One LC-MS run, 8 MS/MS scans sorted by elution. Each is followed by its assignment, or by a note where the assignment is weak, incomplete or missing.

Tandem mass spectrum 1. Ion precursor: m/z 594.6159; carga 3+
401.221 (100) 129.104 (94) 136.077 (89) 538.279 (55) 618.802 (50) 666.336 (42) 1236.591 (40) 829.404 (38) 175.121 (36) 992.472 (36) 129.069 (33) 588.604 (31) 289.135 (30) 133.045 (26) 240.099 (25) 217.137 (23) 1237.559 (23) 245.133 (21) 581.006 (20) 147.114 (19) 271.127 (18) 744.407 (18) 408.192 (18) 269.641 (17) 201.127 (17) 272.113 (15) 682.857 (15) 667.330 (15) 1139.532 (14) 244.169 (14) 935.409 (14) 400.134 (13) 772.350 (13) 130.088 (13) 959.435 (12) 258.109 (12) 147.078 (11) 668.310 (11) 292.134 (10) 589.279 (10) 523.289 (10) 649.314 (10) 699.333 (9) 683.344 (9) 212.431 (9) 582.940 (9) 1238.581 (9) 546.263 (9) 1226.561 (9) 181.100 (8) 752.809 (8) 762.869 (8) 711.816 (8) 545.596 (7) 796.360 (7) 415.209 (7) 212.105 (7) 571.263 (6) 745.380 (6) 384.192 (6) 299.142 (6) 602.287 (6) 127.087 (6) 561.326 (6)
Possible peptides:
- EQC[Carbamidomethyl]KPFYYQHPER, probability 0.99
Calculated monoisotopic mass: 1780.7991 Da
Peptide ends: one end was not made by the enzyme
Peak annotations:
401.221 y3
136.077 immonium Y
538.279 y4
618.802 y9^2+
666.336 y5
1236.591 y9
829.404 y6
175.121 y1
992.472 y7
588.604 precursor-H2O^3+
289.135 internal C[Carbamidomethyl]K
133.045 immonium C(cam)
240.099 b2-H2O
217.137 internal PF-CO
245.133 internal PF
269.641 y4^2+
682.857 y10^2+
1139.532 y8
935.409 b7-H2O
400.134 b3-H2O
772.350 b6-H2O
258.109 b2
292.134 internal YQ
649.314 y5-NH3
1226.561 b9-H2O
762.869 y11^2+
415.209 y6^2+
571.263 internal PFYY
384.192 y3-NH3

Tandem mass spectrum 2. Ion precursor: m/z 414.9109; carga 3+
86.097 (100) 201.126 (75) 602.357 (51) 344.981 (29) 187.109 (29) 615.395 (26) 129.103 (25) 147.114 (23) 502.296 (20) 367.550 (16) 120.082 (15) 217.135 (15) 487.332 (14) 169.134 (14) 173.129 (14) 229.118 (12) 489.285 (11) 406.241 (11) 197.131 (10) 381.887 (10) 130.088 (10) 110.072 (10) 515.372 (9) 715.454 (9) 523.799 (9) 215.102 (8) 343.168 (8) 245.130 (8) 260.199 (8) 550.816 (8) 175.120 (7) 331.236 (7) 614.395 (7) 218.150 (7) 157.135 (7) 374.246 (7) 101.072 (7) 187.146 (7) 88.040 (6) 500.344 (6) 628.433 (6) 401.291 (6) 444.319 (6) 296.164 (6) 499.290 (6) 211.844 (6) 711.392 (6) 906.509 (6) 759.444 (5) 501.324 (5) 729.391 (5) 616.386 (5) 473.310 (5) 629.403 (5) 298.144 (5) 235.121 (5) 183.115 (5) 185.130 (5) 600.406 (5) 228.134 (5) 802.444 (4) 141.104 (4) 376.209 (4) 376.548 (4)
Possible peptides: no peptide assigned

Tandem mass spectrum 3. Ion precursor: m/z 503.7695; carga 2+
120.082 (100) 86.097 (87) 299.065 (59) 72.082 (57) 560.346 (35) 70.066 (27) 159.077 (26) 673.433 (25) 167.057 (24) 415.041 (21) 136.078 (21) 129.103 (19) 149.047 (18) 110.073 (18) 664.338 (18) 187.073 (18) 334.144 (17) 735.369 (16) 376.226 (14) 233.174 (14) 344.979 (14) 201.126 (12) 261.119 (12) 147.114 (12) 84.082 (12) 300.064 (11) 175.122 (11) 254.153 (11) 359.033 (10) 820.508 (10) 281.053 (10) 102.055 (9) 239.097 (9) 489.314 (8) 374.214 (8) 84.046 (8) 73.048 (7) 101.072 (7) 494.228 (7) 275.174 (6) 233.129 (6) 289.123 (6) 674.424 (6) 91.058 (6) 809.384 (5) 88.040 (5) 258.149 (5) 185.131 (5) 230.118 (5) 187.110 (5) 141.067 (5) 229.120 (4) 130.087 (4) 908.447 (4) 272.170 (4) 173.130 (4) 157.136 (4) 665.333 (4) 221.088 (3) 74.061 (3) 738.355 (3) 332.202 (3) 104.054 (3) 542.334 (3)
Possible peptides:
- GTLAGIMGMR, probability 0.80
Peak annotations:
86.097 immonium L/I
159.077 b2
664.338 y6
735.369 y7
175.122 y1
254.153 b3-H2O
494.228 y4
141.067 b2-H2O
74.061 immonium T
104.054 immonium M

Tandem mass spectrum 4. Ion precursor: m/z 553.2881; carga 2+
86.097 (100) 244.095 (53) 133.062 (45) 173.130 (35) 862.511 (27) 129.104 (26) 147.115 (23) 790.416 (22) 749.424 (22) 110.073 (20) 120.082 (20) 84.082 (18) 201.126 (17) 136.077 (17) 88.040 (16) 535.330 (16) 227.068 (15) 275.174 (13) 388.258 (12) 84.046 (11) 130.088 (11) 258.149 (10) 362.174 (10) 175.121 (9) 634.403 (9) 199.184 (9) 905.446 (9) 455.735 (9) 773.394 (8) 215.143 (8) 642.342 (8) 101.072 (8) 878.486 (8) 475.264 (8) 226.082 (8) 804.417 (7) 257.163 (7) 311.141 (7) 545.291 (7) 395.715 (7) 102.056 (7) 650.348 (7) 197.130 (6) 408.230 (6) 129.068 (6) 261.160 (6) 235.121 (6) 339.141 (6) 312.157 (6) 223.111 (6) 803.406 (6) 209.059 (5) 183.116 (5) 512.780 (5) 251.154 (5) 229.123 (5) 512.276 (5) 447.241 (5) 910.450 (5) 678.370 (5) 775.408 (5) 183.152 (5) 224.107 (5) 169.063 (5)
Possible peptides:
- TVDPEELFR, probability 0.35
Peak annotations:
86.097 immonium L/I
173.130 a2
790.416 y6
120.082 immonium F
201.126 b2
88.040 immonium D
84.046 immonium E-H2O
175.121 y1
905.446 y7
773.394 y6-NH3
395.715 y6^2+
102.056 immonium E
312.157 internal VDP
183.116 b2-H2O

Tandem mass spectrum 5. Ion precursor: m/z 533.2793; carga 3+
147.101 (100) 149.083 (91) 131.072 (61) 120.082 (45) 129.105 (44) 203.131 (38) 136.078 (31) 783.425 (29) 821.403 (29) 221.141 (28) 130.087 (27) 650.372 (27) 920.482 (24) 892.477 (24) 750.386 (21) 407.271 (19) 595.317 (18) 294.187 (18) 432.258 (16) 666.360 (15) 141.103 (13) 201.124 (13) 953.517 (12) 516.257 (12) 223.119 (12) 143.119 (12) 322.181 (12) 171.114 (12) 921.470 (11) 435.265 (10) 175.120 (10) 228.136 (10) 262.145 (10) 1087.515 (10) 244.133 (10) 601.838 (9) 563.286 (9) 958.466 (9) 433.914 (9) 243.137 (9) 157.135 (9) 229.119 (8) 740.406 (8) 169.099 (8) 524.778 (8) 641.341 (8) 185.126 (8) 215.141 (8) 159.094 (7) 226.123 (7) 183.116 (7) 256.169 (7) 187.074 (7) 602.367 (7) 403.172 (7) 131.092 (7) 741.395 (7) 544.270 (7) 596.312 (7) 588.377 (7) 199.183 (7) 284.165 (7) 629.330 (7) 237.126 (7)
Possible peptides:
- APTAAVESMVEHLSR, probability 0.60
Peak annotations:
141.103 a2
175.120 y1
1087.515 y9
958.466 y8
740.406 y6
169.099 b2
641.341 y5
544.270 y9^2+
629.330 y11^2+

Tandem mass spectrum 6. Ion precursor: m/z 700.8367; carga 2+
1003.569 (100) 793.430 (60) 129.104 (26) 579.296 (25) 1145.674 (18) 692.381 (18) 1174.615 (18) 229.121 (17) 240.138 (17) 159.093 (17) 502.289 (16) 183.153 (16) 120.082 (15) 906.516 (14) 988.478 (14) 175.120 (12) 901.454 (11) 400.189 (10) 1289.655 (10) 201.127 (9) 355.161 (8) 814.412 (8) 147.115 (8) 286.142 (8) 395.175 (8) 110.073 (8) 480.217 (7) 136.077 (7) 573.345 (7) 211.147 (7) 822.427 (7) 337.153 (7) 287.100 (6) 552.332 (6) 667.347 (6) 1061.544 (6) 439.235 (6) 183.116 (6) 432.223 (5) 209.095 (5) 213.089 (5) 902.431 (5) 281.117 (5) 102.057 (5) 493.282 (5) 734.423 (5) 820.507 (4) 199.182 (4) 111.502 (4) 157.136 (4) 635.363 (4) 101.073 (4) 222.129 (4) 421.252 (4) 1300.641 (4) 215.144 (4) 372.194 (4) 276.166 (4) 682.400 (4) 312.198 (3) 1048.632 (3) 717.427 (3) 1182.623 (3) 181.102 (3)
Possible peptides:
- EPWSSFDIYTR, probability 0.95
Calculated monoisotopic mass: 1399.6408 Da
Peptide ends: one end was not made by the enzyme
Peak annotations:
159.093 immonium W
120.082 immonium F
988.478 y8
175.120 y1
901.454 y7
814.412 y6
395.175 b3-H2O
136.077 immonium Y
667.347 y5
439.235 y3
209.095 b2-H2O
102.057 a1
276.166 y2

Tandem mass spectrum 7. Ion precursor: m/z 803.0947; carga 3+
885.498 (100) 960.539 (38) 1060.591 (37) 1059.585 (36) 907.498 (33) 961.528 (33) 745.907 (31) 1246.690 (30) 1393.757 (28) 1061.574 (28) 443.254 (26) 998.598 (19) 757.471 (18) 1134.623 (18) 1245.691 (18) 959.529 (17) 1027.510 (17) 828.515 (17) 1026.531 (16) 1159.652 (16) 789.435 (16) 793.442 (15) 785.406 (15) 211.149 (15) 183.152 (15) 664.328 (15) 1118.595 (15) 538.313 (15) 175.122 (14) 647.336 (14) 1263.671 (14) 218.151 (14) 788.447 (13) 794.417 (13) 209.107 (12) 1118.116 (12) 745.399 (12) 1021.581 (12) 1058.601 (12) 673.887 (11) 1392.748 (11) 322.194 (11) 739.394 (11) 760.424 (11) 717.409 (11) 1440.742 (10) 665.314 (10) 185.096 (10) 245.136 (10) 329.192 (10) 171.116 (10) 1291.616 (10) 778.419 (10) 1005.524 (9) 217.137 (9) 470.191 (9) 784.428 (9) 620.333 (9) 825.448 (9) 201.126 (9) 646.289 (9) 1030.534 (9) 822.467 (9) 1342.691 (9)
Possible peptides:
- AHLPLGQSNSC[Carbamidomethyl]GSVLPPSLAAMAK as its M+1 isotope, probability 0.90
Calculated monoisotopic mass: 2405.2195 Da
Peak annotations:
885.498 y9
443.254 y9^2+
998.598 y10
218.151 y2
788.447 y8
209.107 b2
322.194 b3
717.409 b7
1291.616 b13-H2O
1005.524 b10
201.126 y2-NH3
646.289 b13-H2O^2+

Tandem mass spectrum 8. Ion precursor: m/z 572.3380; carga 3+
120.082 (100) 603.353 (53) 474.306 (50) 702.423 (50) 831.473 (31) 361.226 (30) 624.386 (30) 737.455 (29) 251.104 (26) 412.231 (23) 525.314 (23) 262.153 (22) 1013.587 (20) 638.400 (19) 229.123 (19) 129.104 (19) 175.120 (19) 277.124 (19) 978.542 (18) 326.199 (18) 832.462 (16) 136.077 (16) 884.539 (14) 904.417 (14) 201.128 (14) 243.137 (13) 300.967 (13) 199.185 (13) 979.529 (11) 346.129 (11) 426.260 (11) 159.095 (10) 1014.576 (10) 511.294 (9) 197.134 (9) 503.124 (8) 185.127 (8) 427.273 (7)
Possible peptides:
- VPGSAVLLFEVELVSR, probability 0.99
Calculated monoisotopic mass: 1713.9665 Da
Peptide ends: one end was not made by the enzyme
Peak annotations:
120.082 immonium F
603.353 y5
474.306 y4
702.423 y6
831.473 y7
361.226 y3
624.386 b7
737.455 b8
412.231 b5
262.153 y2
1013.587 b10
175.120 y1
277.124 internal FE
978.542 y8
884.539 b9
243.137 internal EL
511.294 b6
197.134 b2

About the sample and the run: Sample origin: Homo sapiens. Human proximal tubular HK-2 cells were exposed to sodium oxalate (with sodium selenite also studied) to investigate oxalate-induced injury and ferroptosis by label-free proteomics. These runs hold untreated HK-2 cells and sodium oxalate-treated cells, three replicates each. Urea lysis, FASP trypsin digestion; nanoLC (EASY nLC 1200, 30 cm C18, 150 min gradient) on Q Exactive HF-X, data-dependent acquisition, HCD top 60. Conditions of this sample: strain: HK-2; material: cells. Proteolysis: trypsin. Dissociation method: HCD.